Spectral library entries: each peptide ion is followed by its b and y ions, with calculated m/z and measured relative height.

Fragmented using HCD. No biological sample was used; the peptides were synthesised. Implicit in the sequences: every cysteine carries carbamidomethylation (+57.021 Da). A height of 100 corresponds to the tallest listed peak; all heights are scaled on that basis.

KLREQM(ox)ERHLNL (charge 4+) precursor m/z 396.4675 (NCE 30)
132.10 86 y1+
246.14 24 y2+
261.15 3 y6+++
264.17 2 b4++
311.16 3 b7+++
328.20 1 b5++
359.23 2 y3+
363.19 3 b8+++
391.22 2 y6++
401.72 2 b6++
408.88 68 b9+++
446.58 42 b10+++
447.89 6 y10+++
466.24 4 b7++
484.59 97 b11+++
485.59 89 y11+++
527.33 2 b4+
544.29 41 b8++
612.82 100 b9++
669.36 15 b10++
671.34 3 y10++
931.47 1 b7+
1087.57 1 b8+

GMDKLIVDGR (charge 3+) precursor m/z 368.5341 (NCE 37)
175.12 27 y1+
189.07 5 b2+
232.14 100 y2+
304.10 3 b3+
347.17 63 y3+
432.19 4 b4+
446.24 25 y4+
545.28 25 b5+
559.32 8 y5+
658.36 2 b6+
672.40 7 y6+

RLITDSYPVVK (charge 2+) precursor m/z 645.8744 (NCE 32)
147.11 48 y1+
246.18 64 y2+
270.19 1 b2+
343.70 2 b6++
345.25 2 y3+
383.28 2 b3+
425.23 8 b7++
442.30 34 y4+
473.75 24 b8++
484.32 2 b4+
523.29 2 b9++
572.82 1 b10++
599.35 31 b5+
605.37 2 y5+
686.38 28 b6+
692.40 9 y6+
807.42 1 y7+
849.45 100 b7+
908.47 1 y8+
946.50 2 b8+
1021.56 1 y9+
1045.57 51 b9+
1134.64 1 y10+
1144.64 18 b10+

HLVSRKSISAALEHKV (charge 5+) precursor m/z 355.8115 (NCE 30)
118.09 29 y1+
192.12 11 y3++
246.18 55 y2+
251.15 100 b2+
270.16 13 b7+++
313.19 21 y5++
348.71 48 y6++
350.22 16 b3+
360.55 11 b10+++
361.23 20 b6++
383.24 68 y3+
384.22 43 y7++
384.23 43 b11+++
404.74 37 b7++
427.74 22 y8++
504.80 9 b9++
512.28 40 y4+
540.32 31 b10++
575.84 22 b11++
625.37 42 y5+
696.40 43 y6+
829.48 9 b15++

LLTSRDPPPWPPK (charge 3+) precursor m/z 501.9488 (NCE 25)
147.11 2 y1+
171.11 2 y3++
227.18 14 b2+
244.17 2 y2+
341.22 18 y3+
343.70 2 b6++
361.21 2 y6++
392.22 4 b7++
409.73 4 y7++
440.75 3 b8++
467.25 1 y8++
489.27 1 b9++
527.30 2 y4+
588.81 3 y10++
624.35 11 y5+
630.84 2 b11++
639.34 100 y11++
686.38 5 b6+
695.88 23 y12++
721.40 4 y6+
783.44 5 b7+
818.46 13 y7+

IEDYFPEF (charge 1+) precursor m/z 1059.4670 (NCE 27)
166.09 1 y1+
243.13 6 b2+
295.13 5 y2+
358.16 24 b3+
392.18 100 y3+
521.22 12 b4+
539.25 26 y4+
668.29 11 b5+
765.35 1 b6+
894.39 1 b7+

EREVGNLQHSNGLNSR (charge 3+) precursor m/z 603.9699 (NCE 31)
175.12 4 y1+
262.15 1 y2+
286.15 3 b5++
286.15 3 b2+
343.17 4 b6++
376.19 6 y3+
399.71 6 b7++
415.19 1 b3+
442.72 53 y8++
463.74 2 b8++
506.75 1 y9++
514.26 5 b4+
532.27 21 b9++
546.30 20 y5+
563.29 5 y10++
571.28 6 b5+
575.78 17 b10++
632.81 6 b11++
648.82 7 y12++
660.34 44 y6+
685.33 51 b6+
698.36 5 y13++
717.86 3 b13++
747.37 100 y7+
762.88 4 y14++
774.88 1 b14++
798.41 33 b7+
884.43 67 y8+
926.47 79 b8+
1012.49 7 y9+

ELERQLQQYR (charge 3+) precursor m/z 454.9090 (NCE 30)
175.12 24 y1+
243.13 2 b2+
338.18 31 y2+
466.24 99 y3+
496.28 46 y7++
560.80 100 y8++
594.30 92 y4+
617.34 24 y9++
656.34 6 b5+
707.38 12 y5+
769.42 3 b6+
835.44 3 y6+

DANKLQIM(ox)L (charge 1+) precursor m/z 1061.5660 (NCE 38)
187.07 39 b2+
279.14 22 y2+
301.11 37 b3+
392.22 9 y3+
429.21 33 b4+
542.29 100 b5+
670.35 26 b6+

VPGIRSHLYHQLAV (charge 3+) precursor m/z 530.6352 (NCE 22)
118.09 21 y1+
189.12 35 y2+
197.13 12 b2+
302.21 4 y3+
374.22 5 b7++
422.24 1 y7++
430.76 8 b8++
567.32 4 y5+
580.82 17 b10++
644.85 52 b11++
697.39 58 y12++
701.39 80 b12++
730.39 5 y6+
736.91 81 b13++
745.91 100 y13++
747.43 4 b7+
843.47 3 y7+

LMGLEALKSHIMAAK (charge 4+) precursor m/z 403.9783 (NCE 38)
147.11 100 y1+
218.15 72 y2+
245.13 21 b2+
289.19 57 y3+
302.15 21 b3+
335.69 8 y6++
357.21 2 y10+++
379.20 6 y7++
420.23 83 y4+
443.25 15 y8++
499.79 10 y9++
533.31 37 y5+
535.31 15 y10++
599.83 7 y11++
670.37 23 y6+
728.40 3 b7+
757.40 56 y7+
885.50 29 y8+
998.58 4 y9+

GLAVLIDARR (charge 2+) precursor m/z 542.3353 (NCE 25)
171.11 21 b2+
175.12 62 y1+
242.15 57 b3+
315.69 4 y5++
331.22 3 y2+
341.22 46 b4+
372.23 17 y6++
402.26 100 y3+
421.76 24 y7++
454.30 35 b5+
457.28 36 y8++
517.28 23 y4+
567.39 17 b6+
630.37 23 y5+
682.41 30 b7+
743.45 22 y6+
842.52 4 y7+
909.55 32 b9+
913.56 3 y8+

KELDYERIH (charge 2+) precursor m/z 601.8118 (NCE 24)
156.08 70 y1+
258.14 18 b2+
269.16 9 y2+
371.23 20 b3+
425.26 16 y3+
467.74 4 b7++
473.24 17 y7++
486.26 55 b4+
524.28 9 b8++
537.76 53 y8++
554.30 19 y4+
649.32 8 b5+
717.37 71 y5+
778.36 5 b6+
832.39 45 y6+
934.46 10 b7+
945.48 100 y7+
1047.55 43 b8+
1074.52 74 y8+